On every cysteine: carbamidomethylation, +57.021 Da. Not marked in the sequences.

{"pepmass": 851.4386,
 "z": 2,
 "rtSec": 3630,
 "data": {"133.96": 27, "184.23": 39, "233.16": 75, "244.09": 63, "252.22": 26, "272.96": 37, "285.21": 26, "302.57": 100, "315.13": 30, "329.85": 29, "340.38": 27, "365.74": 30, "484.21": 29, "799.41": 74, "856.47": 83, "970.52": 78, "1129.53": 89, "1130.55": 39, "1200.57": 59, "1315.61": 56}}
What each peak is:
ion	m/z
y8	856.47
y9	970.52
b10	1129.53
b11	1200.57
a2	233.16
Top candidate: FIEENVNPADAEILK (prob. 0.90)
PTMs: none
Calculated mass: 1700.8621 Da
Precursor error: +0.3 ppm
Cleavages seen: 4 of 14
From protein: Uncharacterized protein (ASPBRDRAFT_341015, A0A1L9U753)
Order not shown by the fragments: F1-V6, P8-D10, E12-K15

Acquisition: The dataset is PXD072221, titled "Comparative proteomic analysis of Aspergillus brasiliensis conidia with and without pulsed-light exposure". The biological source of the sample is Aspergillus brasiliensis CBS 101740. Proteins briefly migrated in SDS-PAGE, excised as a single band, cysteines alkylated, trypsin digested; label-free LC-MS/MS on a Q Exactive HF. Sample details: strain: CBS 101740; material: conidia; treatment: pulsed light; dose: 1.24 J/cm2. Digest: trypsin. Spectra were acquired on Q Exactive HF.